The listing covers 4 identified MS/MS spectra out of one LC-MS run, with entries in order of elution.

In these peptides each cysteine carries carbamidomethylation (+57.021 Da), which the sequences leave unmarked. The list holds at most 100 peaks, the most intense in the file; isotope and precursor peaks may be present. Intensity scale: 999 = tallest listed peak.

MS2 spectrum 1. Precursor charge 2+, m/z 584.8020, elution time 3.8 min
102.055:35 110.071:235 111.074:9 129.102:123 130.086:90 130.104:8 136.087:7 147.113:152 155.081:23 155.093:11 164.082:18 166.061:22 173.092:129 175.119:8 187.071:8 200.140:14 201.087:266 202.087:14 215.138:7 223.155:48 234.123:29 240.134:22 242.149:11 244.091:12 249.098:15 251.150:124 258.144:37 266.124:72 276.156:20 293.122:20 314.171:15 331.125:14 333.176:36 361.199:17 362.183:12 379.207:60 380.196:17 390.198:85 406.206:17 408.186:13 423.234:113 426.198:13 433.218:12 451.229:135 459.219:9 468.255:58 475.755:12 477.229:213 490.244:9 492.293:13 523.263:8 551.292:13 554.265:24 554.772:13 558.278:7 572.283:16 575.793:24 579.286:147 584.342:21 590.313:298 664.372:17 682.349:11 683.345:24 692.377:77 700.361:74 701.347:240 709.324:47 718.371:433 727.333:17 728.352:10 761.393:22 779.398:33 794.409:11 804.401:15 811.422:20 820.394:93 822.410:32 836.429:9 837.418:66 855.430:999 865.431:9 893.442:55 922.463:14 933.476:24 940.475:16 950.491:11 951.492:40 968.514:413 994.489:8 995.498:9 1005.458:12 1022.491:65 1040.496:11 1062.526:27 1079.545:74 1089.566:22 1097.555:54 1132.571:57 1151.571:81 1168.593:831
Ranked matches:
- AELHQLSGGEK, probability 0.99
Precursor error: +0.9 ppm | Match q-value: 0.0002 | Precursor neutral mass: 1167.589 Da
Labelled peaks: 147.113: y_1 | 276.156: y_2 | 333.176: y_3 | 390.198: y_4 | 477.229: y_5 | 590.313: y_6 | 718.371: y_7 | 855.430: y_8 | 968.514: y_9 | 1097.555: y_10 | 201.087: b_2 | 314.171: b_3 | 451.229: b_4 | 579.286: b_5 | 692.377: b_6 | 779.398: b_7 | 836.429: b_8 | 893.442: b_9 | 1022.491: b_10 | 129.102: y_1-H2O | 130.086: y_1-NH3 | 258.144: y_2-H2O | 459.219: y_5-H2O | 700.361: y_7-H2O | 701.347: y_7-NH3 | 837.418: y_8-H2O | 951.492: y_9-NH3 | 475.755: y_9-H2O++ | 1079.545: y_10-H2O | 433.218: b_4-H2O | 761.393: b_7-H2O | 1005.458: b_10-NH3 | 173.092: a_2 | 423.234: a_4 | 551.292: a_5 | 664.372: a_6 | 994.489: a_10 | 575.793: precursor-H2O++ | 1168.593: precursor | 187.071: internal GE | 223.155: internal LH-CO | 242.149: internal QL | 244.091: internal GGE | 251.150: internal LH | 266.124: internal HQ | 331.125: internal SGGE | 379.207: internal LHQ | 492.293: internal LHQL | 102.055: E immonium | 110.071: H immonium | 111.074: H immonium iso1 | 130.104: y_1-H2O iso1 | 995.498: a_10 iso1

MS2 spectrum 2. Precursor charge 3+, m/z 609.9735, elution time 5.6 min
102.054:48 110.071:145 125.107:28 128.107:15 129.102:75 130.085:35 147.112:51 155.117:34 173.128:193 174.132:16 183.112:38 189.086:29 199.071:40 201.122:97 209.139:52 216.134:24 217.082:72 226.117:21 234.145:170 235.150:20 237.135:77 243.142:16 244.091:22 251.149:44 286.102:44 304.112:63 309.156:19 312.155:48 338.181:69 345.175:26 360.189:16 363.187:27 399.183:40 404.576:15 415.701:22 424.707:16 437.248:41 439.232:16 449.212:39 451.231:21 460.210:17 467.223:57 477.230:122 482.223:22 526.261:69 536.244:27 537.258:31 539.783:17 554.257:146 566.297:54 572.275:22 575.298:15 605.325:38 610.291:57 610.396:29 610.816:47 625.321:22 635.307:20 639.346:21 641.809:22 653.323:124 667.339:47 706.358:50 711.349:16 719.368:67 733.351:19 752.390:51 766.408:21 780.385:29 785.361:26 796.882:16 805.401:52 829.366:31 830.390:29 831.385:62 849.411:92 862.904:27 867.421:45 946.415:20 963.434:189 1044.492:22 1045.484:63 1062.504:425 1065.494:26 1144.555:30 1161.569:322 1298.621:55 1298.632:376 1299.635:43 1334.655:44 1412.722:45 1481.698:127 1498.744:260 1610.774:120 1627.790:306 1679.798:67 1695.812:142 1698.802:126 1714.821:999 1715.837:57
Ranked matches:
- LSESLHVVDENKNESK, probability 0.99
Precursor error: -1.3 ppm | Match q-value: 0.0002 | Precursor neutral mass: 1826.899 Da
Labelled peaks: 147.112: y_1 | 234.145: y_2 | 363.187: y_3 | 477.230: y_4 | 605.325: y_5 | 719.368: y_6 | 360.189: y_6++ | 424.707: y_7++ | 963.434: y_8 | 482.223: y_8++ | 1062.504: y_9 | 1161.569: y_10 | 1298.632: y_11 | 706.358: y_12++ | 1498.744: y_13 | 1627.790: y_14 | 1714.821: y_15 | 572.275: y_15+++ | 201.122: b_2 | 667.339: b_6 | 766.408: b_7 | 129.102: y_1-H2O | 130.085: y_1-NH3 | 216.134: y_2-H2O | 345.175: y_3-H2O | 830.390: y_7-H2O | 831.385: y_7-NH3 | 415.701: y_7-H2O++ | 946.415: y_8-NH3 | 1044.492: y_9-H2O | 1045.484: y_9-NH3 | 1144.555: y_10-NH3 | 1610.774: y_14-NH3 | 805.401: y_14-H2O++ | 849.411: y_15-NH3++ | 183.112: b_2-H2O | 312.155: b_3-H2O | 399.183: b_4-H2O | 1334.655: b_12-NH3 | 173.128: a_2 | 639.346: a_6 | 189.086: internal SE-CO | 199.071: internal SE-H2O | 209.139: internal HV-CO | 217.082: internal SE | 237.135: internal HV | 243.142: internal NK | 244.091: internal EN | 251.149: internal LH | 286.102: internal SES-H2O | 304.112: internal SES | 338.181: internal SLH | 437.248: internal SLHV | 451.231: internal HVVD | 467.223: internal ESLH | 102.054: E immonium | 110.071: H immonium | 174.132: a_2 iso1 | 235.150: y_2 iso1 | 1299.635: y_11 iso1 | 1715.837: y_15 iso1

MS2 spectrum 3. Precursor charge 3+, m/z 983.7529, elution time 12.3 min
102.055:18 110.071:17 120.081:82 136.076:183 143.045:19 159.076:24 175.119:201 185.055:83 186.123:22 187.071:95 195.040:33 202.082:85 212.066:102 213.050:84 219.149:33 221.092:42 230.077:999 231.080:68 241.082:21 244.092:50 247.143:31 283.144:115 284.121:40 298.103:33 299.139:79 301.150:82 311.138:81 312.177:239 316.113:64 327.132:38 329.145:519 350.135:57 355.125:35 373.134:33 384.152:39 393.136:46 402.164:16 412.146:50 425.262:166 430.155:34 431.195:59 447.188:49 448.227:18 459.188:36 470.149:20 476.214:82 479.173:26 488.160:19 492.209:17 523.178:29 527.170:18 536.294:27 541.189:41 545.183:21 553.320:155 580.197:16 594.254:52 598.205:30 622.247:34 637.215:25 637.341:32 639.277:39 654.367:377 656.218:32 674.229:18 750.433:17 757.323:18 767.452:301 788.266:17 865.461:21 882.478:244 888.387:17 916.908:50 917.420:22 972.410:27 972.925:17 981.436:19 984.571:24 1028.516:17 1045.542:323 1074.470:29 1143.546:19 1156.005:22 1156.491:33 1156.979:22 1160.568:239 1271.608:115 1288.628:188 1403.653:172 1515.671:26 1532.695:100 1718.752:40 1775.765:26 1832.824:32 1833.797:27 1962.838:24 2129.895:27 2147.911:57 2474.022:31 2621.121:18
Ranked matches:
- DNVFYYGEEGGGEEDQDYDITQLHR, probability 0.99
Precursor error: -0.1 ppm | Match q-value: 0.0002 | Precursor neutral mass: 2948.237 Da
Labelled peaks: 175.119: y_1 | 312.177: y_2 | 425.262: y_3 | 553.320: y_4 | 654.367: y_5 | 767.452: y_6 | 882.478: y_7 | 1045.542: y_8 | 1160.568: y_9 | 1288.628: y_10 | 1403.653: y_11 | 1532.695: y_12 | 1718.752: y_14 | 888.387: y_15++ | 916.908: y_16++ | 2147.911: y_19 | 2474.022: y_21 | 2621.121: y_22 | 230.077: b_2 | 329.145: b_3 | 476.214: b_4 | 639.277: b_5 | 536.294: y_4-NH3 | 637.341: y_5-NH3 | 1028.516: y_8-NH3 | 1143.546: y_9-NH3 | 1271.608: y_10-NH3 | 1515.671: y_12-NH3 | 2129.895: y_19-H2O | 212.066: b_2-H2O | 213.050: b_2-NH3 | 311.138: b_3-H2O | 459.188: b_4-NH3 | 622.247: b_5-NH3 | 202.082: a_2 | 301.150: a_3 | 159.076: internal GE-CO | 187.071: internal GE | 219.149: internal VF-CO | 221.092: internal YG | 244.092: internal DQ | 247.143: internal VF | 298.103: internal GEE-H2O | 299.139: internal YY-CO | 316.113: internal GEE | 327.132: internal YY | 350.135: internal YGE | 355.125: internal EDQ-H2O | 373.134: internal EDQ | 384.152: internal YYG | 488.160: internal EDQD | 102.055: E immonium | 110.071: H immonium | 120.081: F immonium | 136.076: Y immonium | 231.080: b_2 iso1

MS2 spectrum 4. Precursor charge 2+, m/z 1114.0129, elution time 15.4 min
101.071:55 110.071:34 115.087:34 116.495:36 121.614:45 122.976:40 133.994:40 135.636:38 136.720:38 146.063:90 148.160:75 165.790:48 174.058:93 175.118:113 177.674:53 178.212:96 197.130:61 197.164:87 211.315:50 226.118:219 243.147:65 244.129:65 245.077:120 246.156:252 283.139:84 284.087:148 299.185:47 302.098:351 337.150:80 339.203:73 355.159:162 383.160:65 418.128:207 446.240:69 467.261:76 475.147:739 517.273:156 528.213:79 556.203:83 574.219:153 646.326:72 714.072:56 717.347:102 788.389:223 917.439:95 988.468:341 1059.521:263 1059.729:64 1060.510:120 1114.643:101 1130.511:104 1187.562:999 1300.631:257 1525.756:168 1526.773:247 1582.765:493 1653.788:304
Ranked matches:
- [+42.0106]-MEDGVAGPQLGAAAEAAEAAEAR, probability 0.90
Precursor error: -4.9 ppm | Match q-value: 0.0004 | Precursor neutral mass: 2226.011 Da
Labelled peaks: 175.118: y_1 | 246.156: y_2 | 446.240: y_4 | 517.273: y_5 | 717.347: y_7 | 788.389: y_8 | 917.439: y_9 | 988.468: y_10 | 1059.521: y_11 | 1187.562: y_13 | 1300.631: y_14 | 1525.756: y_16 | 1582.765: y_17 | 1653.788: y_18 | 174.058: b_1 | 418.128: b_3 | 475.147: b_4 | 574.219: b_5 | 556.203: b_5-H2O | 146.063: a_1 | 226.118: internal PQ | 245.077: internal ED | 283.139: internal GPQ | 284.087: internal EDG-H2O | 302.098: internal EDG | 339.203: internal PQL | 467.261: internal PQLGA | 101.071: Q immonium

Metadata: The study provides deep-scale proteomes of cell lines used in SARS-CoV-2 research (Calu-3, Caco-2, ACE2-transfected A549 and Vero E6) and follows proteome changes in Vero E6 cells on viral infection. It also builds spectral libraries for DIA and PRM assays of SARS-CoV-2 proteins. The peptides result from digestion with trypsin. Instrument = Orbitrap Fusion Lumos.